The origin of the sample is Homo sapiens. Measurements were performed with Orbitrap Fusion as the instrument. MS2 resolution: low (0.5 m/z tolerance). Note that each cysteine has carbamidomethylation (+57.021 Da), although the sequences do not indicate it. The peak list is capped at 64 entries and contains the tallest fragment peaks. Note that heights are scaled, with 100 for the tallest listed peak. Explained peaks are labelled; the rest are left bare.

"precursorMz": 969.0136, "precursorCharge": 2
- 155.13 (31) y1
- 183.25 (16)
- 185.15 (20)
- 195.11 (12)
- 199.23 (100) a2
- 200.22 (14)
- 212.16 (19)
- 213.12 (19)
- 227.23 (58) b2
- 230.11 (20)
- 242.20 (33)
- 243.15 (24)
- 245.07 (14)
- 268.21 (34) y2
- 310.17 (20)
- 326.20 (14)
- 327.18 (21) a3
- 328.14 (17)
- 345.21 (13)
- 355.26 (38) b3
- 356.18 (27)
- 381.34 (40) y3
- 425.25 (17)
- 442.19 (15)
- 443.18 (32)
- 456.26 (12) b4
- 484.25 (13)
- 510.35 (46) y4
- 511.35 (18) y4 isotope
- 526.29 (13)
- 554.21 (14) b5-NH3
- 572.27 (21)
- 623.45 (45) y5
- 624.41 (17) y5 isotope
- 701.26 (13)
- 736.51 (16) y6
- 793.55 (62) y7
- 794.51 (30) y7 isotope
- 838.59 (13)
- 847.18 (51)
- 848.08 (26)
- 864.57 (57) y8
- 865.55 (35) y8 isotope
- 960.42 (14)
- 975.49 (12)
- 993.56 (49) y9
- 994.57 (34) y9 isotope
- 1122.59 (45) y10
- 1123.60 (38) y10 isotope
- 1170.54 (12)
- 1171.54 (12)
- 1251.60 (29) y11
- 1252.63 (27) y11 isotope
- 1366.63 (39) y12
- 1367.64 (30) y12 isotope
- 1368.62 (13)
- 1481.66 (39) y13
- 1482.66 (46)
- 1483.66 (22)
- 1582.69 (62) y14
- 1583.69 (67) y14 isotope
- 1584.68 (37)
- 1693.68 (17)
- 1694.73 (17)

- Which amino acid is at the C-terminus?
  Lysine [K].

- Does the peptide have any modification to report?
  Yes, this peptide has a heavy SILAC label on K17.

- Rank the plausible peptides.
    LLQTDDEEEAGLLELLK(+8) (very strong)

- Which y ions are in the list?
  y1, y2, y3, y4, y5, y6, y7, y8, y9, y10, y11, y12, y13 and y14.